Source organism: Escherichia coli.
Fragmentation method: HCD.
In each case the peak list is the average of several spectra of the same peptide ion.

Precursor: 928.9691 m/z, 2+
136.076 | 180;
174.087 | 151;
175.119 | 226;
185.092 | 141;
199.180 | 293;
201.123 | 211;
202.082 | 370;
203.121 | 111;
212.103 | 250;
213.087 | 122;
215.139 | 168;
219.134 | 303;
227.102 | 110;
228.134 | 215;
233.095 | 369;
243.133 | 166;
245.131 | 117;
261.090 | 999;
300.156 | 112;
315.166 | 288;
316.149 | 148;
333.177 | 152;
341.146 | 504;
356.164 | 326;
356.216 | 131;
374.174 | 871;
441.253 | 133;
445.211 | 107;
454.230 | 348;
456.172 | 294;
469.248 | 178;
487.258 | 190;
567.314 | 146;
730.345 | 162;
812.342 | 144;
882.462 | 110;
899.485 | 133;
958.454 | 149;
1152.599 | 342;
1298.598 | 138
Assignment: EMLIADGIDPNELLNSL
Confidence: 0.99
Elemental formula: C80H133N19O29S | Monoisotopic mass: 1855.9237 Da | Bond coverage: 8 of 16 | Protein match: DNA-binding protein H-NS (hns, P0ACF8) | Location: 63-79 | Protein's organism: Escherichia coli | Order not shown by the fragments: E1-M2, A5-G7, I8-D9, P10-E12, S16-L17
Annotated peaks: NS-CO internal 174.087, DP-CO internal 185.092, y2-H2O+ 201.123, NS internal 202.082, PN internal 212.103, DP internal 213.087, EL-CO internal 215.139, y2+ 219.134, LN internal 228.134, a2+ 233.095, EL internal 243.133, ML internal 245.131, b2+ 261.090, IAD internal 300.156, y3-H2O+ 315.166, y3-NH3+ 316.149, y3+ 333.177, PNE internal 341.146, b3-H2O+ 356.164, ELL internal 356.216, b3+ 374.174, PNEL internal 454.230, DPNE internal 456.172, b4-H2O+ 469.248, b4+ 487.258, PNELL internal 567.314, b7+ 730.345, y8-NH3+ 882.462, y8+ 899.485, b9+ 958.454, b12+ 1298.598